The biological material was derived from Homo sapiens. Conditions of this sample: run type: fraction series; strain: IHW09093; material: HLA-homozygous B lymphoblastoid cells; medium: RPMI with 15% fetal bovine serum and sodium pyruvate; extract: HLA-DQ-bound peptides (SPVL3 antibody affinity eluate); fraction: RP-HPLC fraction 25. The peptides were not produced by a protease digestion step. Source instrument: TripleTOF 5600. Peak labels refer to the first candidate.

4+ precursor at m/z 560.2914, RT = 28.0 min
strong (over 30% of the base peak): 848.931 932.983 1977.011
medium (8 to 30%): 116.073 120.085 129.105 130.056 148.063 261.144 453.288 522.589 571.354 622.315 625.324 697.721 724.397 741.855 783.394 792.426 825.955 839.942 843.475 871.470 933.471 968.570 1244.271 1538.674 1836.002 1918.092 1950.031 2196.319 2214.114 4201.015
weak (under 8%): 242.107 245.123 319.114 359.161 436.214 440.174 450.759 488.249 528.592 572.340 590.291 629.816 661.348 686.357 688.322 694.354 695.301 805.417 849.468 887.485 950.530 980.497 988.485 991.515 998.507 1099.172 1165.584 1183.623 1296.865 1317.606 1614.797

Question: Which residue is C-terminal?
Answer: It is glutamate (E).

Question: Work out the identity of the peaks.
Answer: 148.063 y1; 261.144 y2; 625.324 b5; 724.397 b6; 871.470 b7; 629.816 b11++; 741.855 b13++; 528.592 b14+++; 848.931 b15++; 932.983 b17++; 622.315 b17+++; 697.721 b19+++; 783.394 b14-H2O++; 980.497 b18-H2O++; 843.475 a7; 120.085 imm. F

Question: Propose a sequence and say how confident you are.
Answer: SPFRHVFWGSGSHTLPALLE, 99%

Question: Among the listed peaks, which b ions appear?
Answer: b5, b6, b7, b11, b13, b14, b15, b17 and b19.

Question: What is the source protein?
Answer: Transferrin receptor protein 1 (TFRC, P02786), residues 695 to 714.